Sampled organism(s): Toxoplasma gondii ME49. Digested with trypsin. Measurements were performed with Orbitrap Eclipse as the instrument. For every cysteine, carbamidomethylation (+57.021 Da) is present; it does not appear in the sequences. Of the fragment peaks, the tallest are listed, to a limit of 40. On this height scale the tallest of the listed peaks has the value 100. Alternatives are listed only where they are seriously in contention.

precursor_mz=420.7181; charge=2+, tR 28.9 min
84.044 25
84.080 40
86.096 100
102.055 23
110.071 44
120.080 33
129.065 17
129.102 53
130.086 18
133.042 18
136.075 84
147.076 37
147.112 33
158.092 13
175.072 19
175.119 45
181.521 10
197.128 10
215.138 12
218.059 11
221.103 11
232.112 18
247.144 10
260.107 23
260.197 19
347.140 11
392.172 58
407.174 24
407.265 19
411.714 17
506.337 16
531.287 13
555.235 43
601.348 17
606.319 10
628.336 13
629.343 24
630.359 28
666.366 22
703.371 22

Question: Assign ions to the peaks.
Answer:
147.112  y1
260.197  y2
407.265  y3
506.337  y4
666.366  y5
175.072  b2
129.102  y1-H2O
130.086  y1-NH3
147.076  a2
411.714  precursor-H2O++
347.140  internal-SCV
407.174  internal-CVF
84.080  imm. K-NH3
86.096  imm. L/I
120.080  imm. F
133.042  imm. C(cam)

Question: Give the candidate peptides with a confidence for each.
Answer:
- SSCVFLK (0.99)

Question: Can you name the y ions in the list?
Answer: y1, y2, y3, y4 and y5.

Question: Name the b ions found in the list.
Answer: b2.